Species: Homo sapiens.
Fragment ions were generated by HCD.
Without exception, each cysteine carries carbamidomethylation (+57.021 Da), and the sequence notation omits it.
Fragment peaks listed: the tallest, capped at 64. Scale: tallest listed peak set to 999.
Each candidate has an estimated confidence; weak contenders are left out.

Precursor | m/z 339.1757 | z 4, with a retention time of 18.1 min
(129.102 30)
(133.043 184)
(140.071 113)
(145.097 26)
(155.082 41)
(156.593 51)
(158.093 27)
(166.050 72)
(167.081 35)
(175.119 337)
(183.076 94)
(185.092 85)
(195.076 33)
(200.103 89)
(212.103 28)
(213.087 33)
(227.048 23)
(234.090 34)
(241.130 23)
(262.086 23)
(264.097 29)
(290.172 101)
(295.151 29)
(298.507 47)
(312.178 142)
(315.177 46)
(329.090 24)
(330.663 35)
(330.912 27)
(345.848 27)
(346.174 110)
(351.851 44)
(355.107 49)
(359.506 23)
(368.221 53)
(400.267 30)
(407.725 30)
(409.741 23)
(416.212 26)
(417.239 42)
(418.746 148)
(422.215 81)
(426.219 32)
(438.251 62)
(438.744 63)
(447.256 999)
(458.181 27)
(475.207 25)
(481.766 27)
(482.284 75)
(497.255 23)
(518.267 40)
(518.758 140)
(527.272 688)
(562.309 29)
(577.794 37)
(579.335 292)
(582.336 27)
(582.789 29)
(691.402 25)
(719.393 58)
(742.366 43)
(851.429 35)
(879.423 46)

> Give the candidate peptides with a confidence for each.
- AQTCGTRPGLHR (0.99)

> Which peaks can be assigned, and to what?
y1 at 175.119; y2 at 312.178; y2++ at 156.593; y4 at 482.284; y5 at 579.335; y5++ at 290.172; y6++ at 368.221; y7++ at 418.746; y8++ at 447.256; y8+++ at 298.507; y9++ at 527.272; y9+++ at 351.851; y10++ at 577.794; b2 at 200.103; y1-NH3 at 158.093; y2-NH3 at 295.151; y5-NH3 at 562.309; y7-H2O++ at 409.741; y8-H2O++ at 438.251; y8-NH3++ at 438.744; y9-H2O++ at 518.267; y9-NH3++ at 518.758; b2-NH3 at 183.076; int. PG at 155.082; int. TC-CO at 234.090; int. TC at 262.086; int. GTR at 315.177; int. CGTR at 475.207; immonium C(cam) at 133.043

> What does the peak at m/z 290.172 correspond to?
The ion at m/z 290.172 is y5++, corresponding to the last 5 residues (PGLHR), charge 2+.

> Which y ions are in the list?
y1, y2, y4, y5, y6, y7, y8, y9 and y10.